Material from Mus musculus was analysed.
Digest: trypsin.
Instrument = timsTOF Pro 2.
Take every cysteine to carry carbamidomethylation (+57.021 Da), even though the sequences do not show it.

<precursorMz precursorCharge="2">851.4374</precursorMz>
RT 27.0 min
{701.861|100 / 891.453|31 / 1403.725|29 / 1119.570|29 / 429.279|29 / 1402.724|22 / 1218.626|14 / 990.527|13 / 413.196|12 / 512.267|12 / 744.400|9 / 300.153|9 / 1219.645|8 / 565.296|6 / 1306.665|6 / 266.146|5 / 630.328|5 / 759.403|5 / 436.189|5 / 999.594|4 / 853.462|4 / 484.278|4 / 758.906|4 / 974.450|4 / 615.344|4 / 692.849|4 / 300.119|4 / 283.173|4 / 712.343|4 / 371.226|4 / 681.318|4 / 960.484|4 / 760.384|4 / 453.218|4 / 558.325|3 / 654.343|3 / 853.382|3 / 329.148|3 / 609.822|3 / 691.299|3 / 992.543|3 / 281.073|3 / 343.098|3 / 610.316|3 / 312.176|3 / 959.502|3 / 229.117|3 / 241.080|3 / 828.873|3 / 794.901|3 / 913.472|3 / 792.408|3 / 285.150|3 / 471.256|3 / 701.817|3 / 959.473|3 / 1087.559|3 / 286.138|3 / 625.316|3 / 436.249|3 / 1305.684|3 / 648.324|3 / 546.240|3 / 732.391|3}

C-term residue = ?
Lysine, K.

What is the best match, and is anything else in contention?
DAIPSVEVFEGEPGKK
Match confidence: almost certain, 99%

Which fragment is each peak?
229.117 [internal VE], 300.153 [b3], 429.279 [y4], 512.267 [internal PSVEV], 558.325 [y5], 565.296 [b6-H2O], 609.822 [y11^2], 615.344 [y6], 692.849 [y13-H2O^2], 701.861 [y13^2], 712.343 [b7], 744.400 [y7], 891.453 [y8], 990.527 [y9], 1119.570 [y10], 1218.626 [y11], 1305.684 [y12], 1402.724 [y13], 1403.725 [y13 13C]

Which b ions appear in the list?
b3 and b7.

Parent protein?
Peroxiredoxin-5, mitochondrial (Prdx5, P99029), residues 56 to 71.